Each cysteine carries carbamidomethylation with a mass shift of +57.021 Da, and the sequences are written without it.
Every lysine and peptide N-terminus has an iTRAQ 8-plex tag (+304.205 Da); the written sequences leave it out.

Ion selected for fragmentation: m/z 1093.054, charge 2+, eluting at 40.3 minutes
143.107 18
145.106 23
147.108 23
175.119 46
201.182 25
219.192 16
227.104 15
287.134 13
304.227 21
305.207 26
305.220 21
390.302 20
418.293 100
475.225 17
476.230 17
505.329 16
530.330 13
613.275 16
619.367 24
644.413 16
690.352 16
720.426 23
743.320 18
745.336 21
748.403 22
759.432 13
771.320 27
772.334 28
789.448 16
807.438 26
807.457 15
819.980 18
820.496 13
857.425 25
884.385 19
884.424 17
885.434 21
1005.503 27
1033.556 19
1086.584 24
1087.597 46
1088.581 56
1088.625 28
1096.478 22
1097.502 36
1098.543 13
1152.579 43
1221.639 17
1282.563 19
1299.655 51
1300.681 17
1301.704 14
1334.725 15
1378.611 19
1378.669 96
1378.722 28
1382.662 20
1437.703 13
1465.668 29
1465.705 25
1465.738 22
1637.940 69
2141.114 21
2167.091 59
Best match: LSNTSPEFQEMSLLER
Match probability: 99%
Chemical formula: C87[13C]7H153N24[15N]O32S
Calculated monoisotopic mass: 2184.1039 Da
From protein: Phosphatidylinositol-3-phosphatase SAC1 (Sacm1l, Q9EP69)
Protein positions: 146-161
Species: Mus musculus
Observed mass: 2184.093 Da
Stretches of unproven order: P6-E7, Q9-E10, M11-S12, L13-E15
Peaks accounted for:
143.107 18 ?
145.106 23 ?
147.108 23 ?
175.119 46 y1
201.182 25 ?
219.192 16 ?
227.104 15 ?
287.134 13 y2-NH3
304.227 21 ?
305.207 26 ?
305.220 21 ?
390.302 20 a1
418.293 100 b1
475.225 17 ?
476.230 17 ?
505.329 16 b2
530.330 13 y4
613.275 16 ?
619.367 24 b3
644.413 16 ?
690.352 16 ?
720.426 23 b4
743.320 18 ?
745.336 21 ?
748.403 22 y6
759.432 13 ?
771.320 27 ?
772.334 28 ?
789.448 16 b5-H2O
807.438 26 ?
807.457 15 b5
819.980 18 ?
820.496 13 ?
857.425 25 ?
884.385 19 ?
884.424 17 y15²⁺
885.434 21 ?
1005.503 27 y8
1033.556 19 b7
1086.584 24 ?
1087.597 46 ?
1088.581 56 ?
1088.625 28 ?
1096.478 22 ?
1097.502 36 ?
1098.543 13 ?
1152.579 43 y9
1221.639 17 ?
1282.563 19 ?
1299.655 51 ?
1300.681 17 ?
1301.704 14 ?
1334.725 15 ?
1378.611 19 ?
1378.669 96 y11
1378.722 28 ?
1382.662 20 ?
1437.703 13 b10
1465.668 29 ?
1465.705 25 y12
1465.738 22 ?
1637.940 69 ?
2141.114 21 ?
2167.091 59 ?

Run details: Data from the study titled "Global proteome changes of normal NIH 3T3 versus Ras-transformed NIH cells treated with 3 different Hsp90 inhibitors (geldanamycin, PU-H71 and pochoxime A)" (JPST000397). Organism of origin: Mus musculus. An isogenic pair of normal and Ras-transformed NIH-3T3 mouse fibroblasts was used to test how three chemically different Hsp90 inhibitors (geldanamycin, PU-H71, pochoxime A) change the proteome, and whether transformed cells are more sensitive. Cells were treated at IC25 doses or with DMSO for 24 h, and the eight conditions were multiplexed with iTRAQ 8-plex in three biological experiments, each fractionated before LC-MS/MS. Recorded for this sample: material: cultured fibroblast cells; time: 24 h treatment; medium: DMEM with 10% fetal bovine serum; mixed in run: normal NIH-3T3 and Ras-transformed NIH-3T3 cells treated with vehicle (DMSO), geldanamycin, PU-H71 or pochoxime A. Enzymatic digestion was performed using trypsin. Spectra from TripleTOF 5600.